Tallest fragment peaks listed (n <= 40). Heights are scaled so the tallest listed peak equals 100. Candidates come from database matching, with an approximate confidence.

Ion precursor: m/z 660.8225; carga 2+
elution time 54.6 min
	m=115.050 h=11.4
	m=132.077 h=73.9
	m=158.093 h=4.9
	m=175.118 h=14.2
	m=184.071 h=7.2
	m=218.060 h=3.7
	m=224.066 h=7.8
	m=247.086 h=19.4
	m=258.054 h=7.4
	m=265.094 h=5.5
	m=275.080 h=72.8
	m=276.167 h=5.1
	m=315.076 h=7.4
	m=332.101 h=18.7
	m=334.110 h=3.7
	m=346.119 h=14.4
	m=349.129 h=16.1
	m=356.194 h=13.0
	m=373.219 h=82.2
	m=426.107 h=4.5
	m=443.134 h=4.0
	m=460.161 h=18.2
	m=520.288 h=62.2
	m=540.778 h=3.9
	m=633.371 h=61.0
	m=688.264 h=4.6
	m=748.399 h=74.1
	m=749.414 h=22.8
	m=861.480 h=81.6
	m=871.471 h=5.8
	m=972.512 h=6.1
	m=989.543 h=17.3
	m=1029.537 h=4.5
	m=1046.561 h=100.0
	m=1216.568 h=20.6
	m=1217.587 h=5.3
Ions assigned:
175.12  y1 +R
276.17  y2 +T
373.22  y3 +P
520.29  y4 +F
633.37  y5 +I
748.40  y6 +D
861.48  y7 +L
989.54  y8 +Q
1046.56  y9 +G
275.08  b2 +NC[Carbamidomethyl]
332.10  b3 +G
460.16  b4 +Q
158.09  y1-NH3
356.19  y3-NH3
972.51  y8-NH3
1029.54  y9-NH3
258.05  b2-NH3
315.08  b3-NH3
443.13  b4-NH3
247.09  a2
218.06  internal C[Carbamidomethyl]G
346.12  internal C[Carbamidomethyl]GQ
Peptide matches:
1. NC[Carbamidomethyl]GQLDIFPTR (99%)
Modifications: carbamidomethylation on C2 | Matched intensity: 78% | Cleavages seen: 9 of 10 | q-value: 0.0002 | Neutral mass: 1319.630 Da

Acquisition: Sample from Canis lupus familiaris. Experimental condition: strain: MDCK; material: small extracellular vesicles (100,000 g pellet) from conditioned medium; medium: culture medium without fetal bovine serum. Digestion was done with trypsin. Instrument | Q Exactive.